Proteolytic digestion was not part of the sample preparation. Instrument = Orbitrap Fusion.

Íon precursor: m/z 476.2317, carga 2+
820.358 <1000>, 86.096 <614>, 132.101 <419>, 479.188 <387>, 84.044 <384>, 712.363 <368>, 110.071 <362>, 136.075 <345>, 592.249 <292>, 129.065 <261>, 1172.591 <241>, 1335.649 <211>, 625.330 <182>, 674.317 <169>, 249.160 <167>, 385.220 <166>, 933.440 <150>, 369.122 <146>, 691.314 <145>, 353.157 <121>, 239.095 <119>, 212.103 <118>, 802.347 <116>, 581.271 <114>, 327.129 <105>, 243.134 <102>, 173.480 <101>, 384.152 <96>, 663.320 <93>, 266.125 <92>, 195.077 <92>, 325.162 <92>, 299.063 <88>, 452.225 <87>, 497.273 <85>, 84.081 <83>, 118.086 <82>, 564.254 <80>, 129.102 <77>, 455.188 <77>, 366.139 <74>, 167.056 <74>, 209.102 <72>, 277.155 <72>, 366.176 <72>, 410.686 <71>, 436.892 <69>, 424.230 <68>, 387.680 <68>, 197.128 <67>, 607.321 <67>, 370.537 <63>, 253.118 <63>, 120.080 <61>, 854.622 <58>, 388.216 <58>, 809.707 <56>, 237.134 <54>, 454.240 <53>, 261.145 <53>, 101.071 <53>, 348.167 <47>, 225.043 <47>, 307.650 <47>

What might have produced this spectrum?
1. (-17.03)-QQSGAHVEL | firm

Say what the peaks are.
820.358 → b8
86.096 → immonium L/I
132.101 → y1
84.044 → a1
712.363 → y7
110.071 → immonium H
592.249 → b6
129.065 → GA internal
625.330 → y6
691.314 → b7
353.157 → SGAH internal
212.103 → a2
802.347 → b8-H2O
327.129 → b3
243.134 → y2-H2O
384.152 → b4
663.320 → a7
266.125 → GAH internal
497.273 → y4
564.254 → a6
455.188 → b5
366.139 → b4-H2O
209.102 → AH internal
366.176 → HVE internal
410.686 → b8(2+)
607.321 → y6-H2O
237.134 → HV internal
261.145 → y2
101.071 → immonium Q
348.167 → HVE-H2O internal

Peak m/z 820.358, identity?
Ion b8 is the peak at m/z 820.358: the first 8 residues (QQSGAHVE), charge 1+.

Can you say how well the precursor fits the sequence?
theoretical_mz=476.2302; error=+3.2 ppm.

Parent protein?
Far upstream element-binding protein 3 (FUBP3, Q96I24), residues 382 to 390.